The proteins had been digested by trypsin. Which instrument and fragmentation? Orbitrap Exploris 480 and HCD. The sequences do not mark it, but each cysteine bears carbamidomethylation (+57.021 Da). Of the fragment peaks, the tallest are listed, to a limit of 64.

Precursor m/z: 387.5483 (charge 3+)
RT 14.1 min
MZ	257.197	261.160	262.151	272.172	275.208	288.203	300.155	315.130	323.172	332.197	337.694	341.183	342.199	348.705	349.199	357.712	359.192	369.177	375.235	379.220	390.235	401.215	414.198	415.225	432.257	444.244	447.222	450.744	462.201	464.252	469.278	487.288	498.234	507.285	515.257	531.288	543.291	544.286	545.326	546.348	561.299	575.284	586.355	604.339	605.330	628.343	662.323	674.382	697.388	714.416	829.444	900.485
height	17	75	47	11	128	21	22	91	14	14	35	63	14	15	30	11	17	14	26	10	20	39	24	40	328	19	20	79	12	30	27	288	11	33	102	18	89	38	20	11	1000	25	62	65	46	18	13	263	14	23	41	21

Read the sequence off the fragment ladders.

The precursor ion (m/z 387.5483, charge 3+) has a neutral mass of 1159.623 Da.

y series (read from the C-terminus; start 19.018, water plus a proton):
y2 275.208: +256.190 = maybe K + K
y3 390.235: +115.027 = D
y4 487.288: +97.053 = P
y5 586.355: +99.067 = V
y6 714.416: +128.061 = Q
y7 829.444: +115.028 = D
y8 900.485: +71.041 = A
Last y ion to MH+: 260.15 = a gap consistent with F + L/I

b ions read from the N-terminal end; the starting point is a proton (1.007):
b2 261.160: +260.153 = a gap consistent with F + L/I
b3 332.197: +71.037 = A
b4 447.222: +115.025 = D
b5 575.284: +128.062 = Q

Sequence with mass gaps: {260.153}ADQVPD{256.190}.

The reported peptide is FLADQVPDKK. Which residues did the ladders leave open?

260.153 Da is FL, whose residues add up to 260.152.
256.190 Da is KK, whose residues add up to 256.190.
Peptide mass: 1159.624 Da (calculated).

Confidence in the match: firm
Peak labels:
257.197	y2-H2O
261.160	b2
275.208	y2
300.155	internal LAD
315.130	internal ADQ
332.197	b3
341.183	internal PDK
348.705	y6-H2O++
349.199	y6-NH3++
357.712	y6++
390.235	y3
414.198	internal ADQV
415.225	y7++
447.222	b4
450.744	y8++
469.278	y4-H2O
487.288	y4
507.285	y9++
575.284	b5
586.355	y5
697.388	y6-NH3
714.416	y6
829.444	y7
900.485	y8